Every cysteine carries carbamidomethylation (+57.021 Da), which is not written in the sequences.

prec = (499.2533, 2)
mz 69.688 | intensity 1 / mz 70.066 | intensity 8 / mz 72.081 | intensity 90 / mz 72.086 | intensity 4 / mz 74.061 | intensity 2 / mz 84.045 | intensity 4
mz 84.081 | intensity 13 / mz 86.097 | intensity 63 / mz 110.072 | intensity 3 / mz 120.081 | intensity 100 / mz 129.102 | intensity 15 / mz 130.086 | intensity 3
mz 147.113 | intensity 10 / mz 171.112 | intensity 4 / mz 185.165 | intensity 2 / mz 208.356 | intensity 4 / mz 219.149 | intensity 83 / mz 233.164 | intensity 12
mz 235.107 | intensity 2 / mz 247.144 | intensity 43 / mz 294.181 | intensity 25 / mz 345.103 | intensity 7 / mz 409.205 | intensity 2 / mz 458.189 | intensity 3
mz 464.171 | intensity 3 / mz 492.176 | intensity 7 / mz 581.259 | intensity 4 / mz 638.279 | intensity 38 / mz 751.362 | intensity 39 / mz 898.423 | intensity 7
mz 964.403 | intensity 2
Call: VFIGGDDFK, confident, 99%
PTMs: none | Chemical formula: C47H68N10O14 | Calculated mass: 996.4916 Da | Share of listed intensity explained: 91% | Bonds covered: 7 of 8 | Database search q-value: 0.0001 | Source protein: inositol-3-phosphate synthase (ISYNA1, A0A674GQI4) | Stretches of unproven order: G5-D6
Fragment matches:
y1	147.113
y2	294.181
y3	409.205
y5	581.259
y6	638.279
y7	751.362
y8	898.423
b2	247.144
y1-H2O	129.102
y1-NH3	130.086
a2	219.149
internal IG	171.112
internal GGDD	345.103
imm(V)	72.081
imm(K-NH3)	84.081
imm(L/I)	86.097
imm(F)	120.081

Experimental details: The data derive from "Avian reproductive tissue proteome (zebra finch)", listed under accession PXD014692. Sample species: Taeniopygia guttata. Experimental condition: run type: fraction series; extract: RIPA buffer protein extract, SDS-PAGE in-gel tryptic digest. Digestion: trypsin. Data were collected with HCD fragmentation on Q Exactive.